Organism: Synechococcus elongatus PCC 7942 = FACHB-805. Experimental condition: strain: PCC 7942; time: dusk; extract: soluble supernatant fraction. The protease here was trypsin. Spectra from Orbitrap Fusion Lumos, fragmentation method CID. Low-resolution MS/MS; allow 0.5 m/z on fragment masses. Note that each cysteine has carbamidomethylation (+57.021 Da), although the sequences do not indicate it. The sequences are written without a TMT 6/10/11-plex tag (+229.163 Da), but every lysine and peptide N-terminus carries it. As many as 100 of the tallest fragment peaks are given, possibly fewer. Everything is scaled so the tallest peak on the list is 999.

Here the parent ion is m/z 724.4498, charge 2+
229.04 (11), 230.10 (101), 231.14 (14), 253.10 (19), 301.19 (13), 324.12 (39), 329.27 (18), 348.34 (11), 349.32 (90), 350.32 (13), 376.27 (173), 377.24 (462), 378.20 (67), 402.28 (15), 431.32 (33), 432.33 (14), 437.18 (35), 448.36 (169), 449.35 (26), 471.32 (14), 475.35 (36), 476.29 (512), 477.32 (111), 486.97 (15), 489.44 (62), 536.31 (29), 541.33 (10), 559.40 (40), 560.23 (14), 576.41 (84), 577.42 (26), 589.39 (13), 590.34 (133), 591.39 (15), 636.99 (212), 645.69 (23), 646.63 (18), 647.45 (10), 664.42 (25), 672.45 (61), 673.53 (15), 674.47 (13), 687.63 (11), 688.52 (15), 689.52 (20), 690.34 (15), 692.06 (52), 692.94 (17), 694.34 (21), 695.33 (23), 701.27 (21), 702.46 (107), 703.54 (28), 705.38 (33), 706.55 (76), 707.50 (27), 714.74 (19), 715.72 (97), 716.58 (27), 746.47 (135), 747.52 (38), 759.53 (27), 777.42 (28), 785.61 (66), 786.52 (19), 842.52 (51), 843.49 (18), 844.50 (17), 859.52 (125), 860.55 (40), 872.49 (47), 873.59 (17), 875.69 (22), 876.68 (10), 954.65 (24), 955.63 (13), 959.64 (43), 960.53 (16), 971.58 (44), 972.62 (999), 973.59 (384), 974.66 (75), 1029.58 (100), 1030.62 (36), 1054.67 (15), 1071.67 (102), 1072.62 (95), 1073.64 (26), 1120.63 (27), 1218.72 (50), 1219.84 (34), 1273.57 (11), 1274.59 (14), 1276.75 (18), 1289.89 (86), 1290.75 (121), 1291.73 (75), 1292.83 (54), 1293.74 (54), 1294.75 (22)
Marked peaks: y7 at 972.62, b2 at 476.29, b1 at 377.24, y7 iso1 at 973.59, y1 at 376.27, a2 at 448.36, y5 at 746.47, b2 iso1 at 477.32, b4 at 702.46, y8 at 1071.67, p-H2O++ at 715.72, a1 at 349.32, y3 at 576.41, b1 iso1 at 378.20, y2 at 489.44, y4-NH3 at 672.45, b6 at 872.49, b7 at 959.64, y3-NH3 at 559.40, y5 iso1 at 747.52, y8++ at 536.31, b4 iso1 at 703.54, b5 at 759.53, y3 iso1 at 577.42, y7-H2O at 954.65, y4 at 689.52, b6 iso1 at 873.59, b7 iso1 at 960.53, y4-NH3 iso1 at 673.53, y3-NH3 iso1 at 560.23
Call: FVPEGLSLK - very strong, 99%
Modifications: only the fixed ones | Chemical formula: C63[13C]8H116N12[15N]2O17 | Monoisotopic mass: 1446.8852 Da | Error: -0.1 ppm | Backbone bonds with an ion: 7 of 8 | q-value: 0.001 | From protein: HlyC/CorC family transporter (Synpcc7942_2595, Q31JZ4) | Residues: 322-330 | Observed mass: 1446.885 Da